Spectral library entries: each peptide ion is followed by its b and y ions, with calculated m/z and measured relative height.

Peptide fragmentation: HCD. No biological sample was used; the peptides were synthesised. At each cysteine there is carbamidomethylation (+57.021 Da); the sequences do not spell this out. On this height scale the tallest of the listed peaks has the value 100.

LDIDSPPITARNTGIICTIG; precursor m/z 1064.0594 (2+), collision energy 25
229.118 12 b2
450.202 31 y4
457.229 19 b4
544.261 29 b5
563.286 12 y5
641.314 13 b6
782.920 19 b15²⁺
792.432 100 y15²⁺
839.462 12 b16²⁺
851.451 14 b8
919.477 21 b17²⁺
970.001 12 b18²⁺
1104.583 18 y10
1175.620 13 y11
1276.668 22 y12
1486.805 26 y14
1564.833 16 b15
1583.857 38 y15
1677.917 28 b16

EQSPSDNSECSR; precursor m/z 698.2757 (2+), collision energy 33
258.108 27 b2
262.151 9 y2
422.182 12 y3
526.209 87 y9²⁺
551.224 10 y4
569.725 45 y10²⁺
638.256 22 y5
752.299 29 y6
867.326 23 y7
954.358 39 y8
1051.411 100 y9
1138.443 63 y10

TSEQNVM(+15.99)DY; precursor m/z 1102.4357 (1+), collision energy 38
182.081 17 y1
189.087 100 b2
297.108 28 y2
318.130 54 b3
444.144 76 y3
446.188 97 b4
543.212 94 y4
560.231 65 b5
659.299 35 b6

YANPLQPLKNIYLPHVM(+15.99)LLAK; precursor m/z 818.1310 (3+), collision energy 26
147.113 17 y1
218.150 6 y2
235.108 34 b2
349.151 30 b3
446.203 6 b4
462.770 75 y8²⁺
600.844 6 y10²⁺
626.856 6 b11²⁺
687.346 45 b6
827.481 6 y7
883.523 52 y15²⁺
897.483 6 b8
924.534 100 y8
1037.618 17 y9
1052.621 44 y18²⁺
1109.643 6 y19²⁺
1153.640 7 b20²⁺
1200.681 16 y10